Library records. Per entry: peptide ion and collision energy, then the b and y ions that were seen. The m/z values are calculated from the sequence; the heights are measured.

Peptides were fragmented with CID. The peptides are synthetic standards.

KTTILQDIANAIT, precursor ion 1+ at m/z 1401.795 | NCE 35
444.282 Th, 0.2 b4 | 489.267 Th, 0.1 y5
557.366 Th, 1.6 b5 | 602.351 Th, 0.2 y6
685.424 Th, 2.6 b6 | 717.378 Th, 0.1 y7
800.451 Th, 8.6 b7 | 845.436 Th, 0.3 y8
913.535 Th, 11.7 b8 | 958.520 Th, 0.6 y9
984.572 Th, 10.9 b9 | 1071.604 Th, 0.3 y10
1098.615 Th, 11.3 b10 | 1169.652 Th, 35.3 b11
1172.652 Th, 0.6 y11 | 1273.700 Th, 0.3 y12
1282.737 Th, 100.0 b12

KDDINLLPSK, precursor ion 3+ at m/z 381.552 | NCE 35
147.113 Th, 4.5 y1 | 166.102 Th, 4.6 y3²⁺
222.644 Th, 6.3 y4²⁺ | 234.145 Th, 1.5 y2
236.624 Th, 0.9 b4²⁺ | 244.129 Th, 1.2 b2
279.186 Th, 3.5 y5²⁺ | 293.645 Th, 6.6 b5²⁺
331.198 Th, 100.0 y3 | 336.208 Th, 8.6 y6²⁺
350.187 Th, 26.1 b6²⁺ | 359.156 Th, 6.3 b3
392.750 Th, 9.4 y7²⁺ | 406.729 Th, 89.1 b7²⁺
444.282 Th, 19.4 y4 | 450.263 Th, 0.9 y8²⁺
455.256 Th, 0.7 b8²⁺ | 472.240 Th, 7.2 b4
557.366 Th, 8.8 y5 | 586.283 Th, 12.4 b5
671.409 Th, 0.7 y6 | 699.367 Th, 39.9 b6
812.451 Th, 1.0 b7

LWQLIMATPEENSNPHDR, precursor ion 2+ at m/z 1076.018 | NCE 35
300.171 Th, 0.4 b2 | 427.205 Th, 1.5 y3
428.229 Th, 10.1 b3 | 524.258 Th, 14.6 y4
541.313 Th, 14.5 b4 | 549.234 Th, 0.8 y9²⁺
638.300 Th, 3.9 y5 | 654.397 Th, 11.2 b5
725.333 Th, 5.3 y6 | 749.323 Th, 1.8 y13²⁺
785.438 Th, 9.1 b6 | 805.865 Th, 1.5 y14²⁺
839.375 Th, 10.8 y7 | 856.475 Th, 10.8 b7
862.407 Th, 2.5 y15²⁺ | 926.436 Th, 3.7 y16²⁺
931.449 Th, 2.8 b16²⁺ | 957.523 Th, 22.1 b8
968.418 Th, 5.9 y8 | 988.962 Th, 1.3 b17²⁺
1019.476 Th, 2.5 y17²⁺ | 1054.575 Th, 7.2 b9
1097.461 Th, 3.3 y9 | 1183.618 Th, 1.6 b10
1194.513 Th, 100.0 y10 | 1295.561 Th, 44.6 y11
1312.661 Th, 1.9 b11 | 1366.598 Th, 33.4 y12
1426.703 Th, 0.6 b12 | 1497.639 Th, 42.0 y13
1513.736 Th, 1.0 b13 | 1610.723 Th, 14.2 y14
1627.778 Th, 5.2 b14 | 1723.807 Th, 1.6 y15
1724.831 Th, 2.9 b15 | 1851.865 Th, 0.6 y16
1861.890 Th, 1.0 b16 | 1976.917 Th, 2.5 b17

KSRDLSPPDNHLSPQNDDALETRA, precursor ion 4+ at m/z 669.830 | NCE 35
216.134 Th, 0.7 b2 | 229.798 Th, 1.5 b6³⁺
244.135 Th, 2.0 b4²⁺ | 246.156 Th, 2.5 y2
262.149 Th, 0.9 b7³⁺ | 295.169 Th, 7.7 y5²⁺
330.687 Th, 2.5 y6²⁺ | 344.193 Th, 5.3 b6²⁺
347.204 Th, 29.1 y3 | 370.856 Th, 1.2 b10³⁺
372.235 Th, 1.3 b3 | 388.201 Th, 2.2 y7²⁺
392.719 Th, 5.0 b7²⁺ | 416.542 Th, 3.6 b11³⁺
441.246 Th, 3.1 b8²⁺ | 454.237 Th, 4.7 b12³⁺
476.246 Th, 71.0 y4 | 483.248 Th, 13.3 b13³⁺
487.262 Th, 5.3 b4 | 498.759 Th, 11.9 b9²⁺
502.736 Th, 2.1 y9²⁺ | 515.599 Th, 2.9 b14³⁺
558.285 Th, 31.2 b15³⁺ | 560.936 Th, 4.7 y15³⁺
589.330 Th, 76.8 y5 | 596.299 Th, 34.2 b16³⁺
599.278 Th, 3.1 y16³⁺ | 600.346 Th, 2.0 b5
615.291 Th, 33.2 y11²⁺ | 624.310 Th, 40.8 b11²⁺
631.629 Th, 3.9 y17³⁺ | 634.642 Th, 65.8 b17³⁺
658.807 Th, 17.3 y12²⁺ | 660.367 Th, 96.8 y6
672.984 Th, 4.6 b18³⁺ | 680.852 Th, 13.7 b12²⁺
687.378 Th, 13.5 b6 | 692.991 Th, 3.9 y19³⁺
696.663 Th, 100.0 b19³⁺ | 715.350 Th, 25.0 y13²⁺
724.368 Th, 75.4 b13²⁺ | 734.358 Th, 39.4 b20³⁺
769.028 Th, 1.8 y21³⁺ | 772.894 Th, 4.5 b14²⁺
775.394 Th, 31.9 y7 | 784.431 Th, 1.7 b7
811.054 Th, 9.4 b22³⁺ | 836.924 Th, 37.9 b15²⁺
840.900 Th, 4.3 y15²⁺ | 850.072 Th, 14.6 y23³⁺
881.484 Th, 0.9 b8 | 890.421 Th, 11.1 y8
893.945 Th, 7.1 b16²⁺ | 898.414 Th, 1.7 y16²⁺
946.940 Th, 2.8 y17²⁺ | 951.459 Th, 7.0 b17²⁺
995.467 Th, 13.7 y18²⁺ | 996.511 Th, 7.6 b9
1004.464 Th, 13.6 y9 | 1008.972 Th, 18.4 b18²⁺
1044.491 Th, 37.0 b19²⁺ | 1095.525 Th, 1.4 y20²⁺
1101.033 Th, 2.2 b20²⁺ | 1110.554 Th, 2.7 b10
1132.523 Th, 1.1 y10 | 1216.078 Th, 0.2 b22²⁺
1229.576 Th, 3.0 y11 | 1316.608 Th, 0.5 y12
1360.697 Th, 0.2 b12

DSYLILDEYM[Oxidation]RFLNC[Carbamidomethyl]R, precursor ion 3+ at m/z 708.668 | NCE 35
203.066 Th, 0.1 b2 | 225.100 Th, 0.1 y3²⁺
335.150 Th, 0.8 y2 | 355.176 Th, 0.5 y5²⁺
366.130 Th, 7.6 b3 | 433.227 Th, 7.1 y6²⁺
449.193 Th, 9.8 y3 | 479.214 Th, 15.2 b4
506.744 Th, 2.2 y7²⁺ | 562.277 Th, 8.4 y4
588.276 Th, 7.6 y8²⁺ | 592.298 Th, 17.1 b5
652.797 Th, 10.1 y9²⁺ | 708.329 Th, 0.2 b11²⁺
709.345 Th, 0.2 y5 | 766.853 Th, 100.0 y11²⁺
781.863 Th, 9.1 b12²⁺ | 820.409 Th, 3.1 b7
823.395 Th, 81.8 y12²⁺ | 838.405 Th, 9.9 b13²⁺
865.446 Th, 0.7 y6 | 879.937 Th, 42.4 y13²⁺
895.427 Th, 4.2 b14²⁺ | 949.451 Th, 2.8 b8
961.469 Th, 19.9 y14²⁺ | 975.442 Th, 2.2 b15²⁺
1004.985 Th, 0.7 y15²⁺ | 1012.482 Th, 0.4 y7
1112.515 Th, 1.2 b9 | 1175.545 Th, 0.3 y8
1259.550 Th, 1.1 b10 | 1304.587 Th, 0.1 y9
1415.651 Th, 0.5 b11 | 1532.698 Th, 0.1 y11
1562.720 Th, 0.2 b12

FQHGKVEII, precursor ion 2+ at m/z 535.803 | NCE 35
245.186 Th, 4.7 y2 | 276.134 Th, 12.6 b2
299.658 Th, 0.5 b5²⁺ | 301.200 Th, 0.1 y5²⁺
329.710 Th, 0.1 y6²⁺ | 349.193 Th, 2.9 b6²⁺
374.229 Th, 0.7 y3 | 398.240 Th, 40.6 y7²⁺
413.193 Th, 8.6 b3 | 413.714 Th, 6.9 b7²⁺
470.215 Th, 100.0 b4 | 470.256 Th, 100.0 b8²⁺
473.297 Th, 0.8 y4 | 598.310 Th, 2.9 b5
601.392 Th, 1.0 y5 | 658.413 Th, 13.5 y6
697.378 Th, 3.6 b6 | 795.472 Th, 36.0 y7
826.421 Th, 11.2 b7 | 923.531 Th, 0.1 y8
939.505 Th, 5.2 b8

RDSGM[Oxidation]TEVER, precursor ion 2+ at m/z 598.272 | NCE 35
175.119 Th, 24.5 y1 | 272.135 Th, 69.4 b2
282.116 Th, 16.4 b5²⁺ | 304.162 Th, 7.4 y2
317.164 Th, 8.6 y5²⁺ | 390.681 Th, 48.4 y6²⁺
397.161 Th, 5.6 b7²⁺ | 403.230 Th, 77.1 y3
419.192 Th, 8.8 y7²⁺ | 511.216 Th, 34.9 b9²⁺
532.273 Th, 65.0 y4 | 633.320 Th, 24.7 y5
664.272 Th, 13.6 b6 | 780.356 Th, 24.1 y6
793.315 Th, 68.4 b7 | 892.383 Th, 13.2 b8
924.409 Th, 97.4 y8 | 1021.425 Th, 100.0 b9
1039.436 Th, 10.0 y9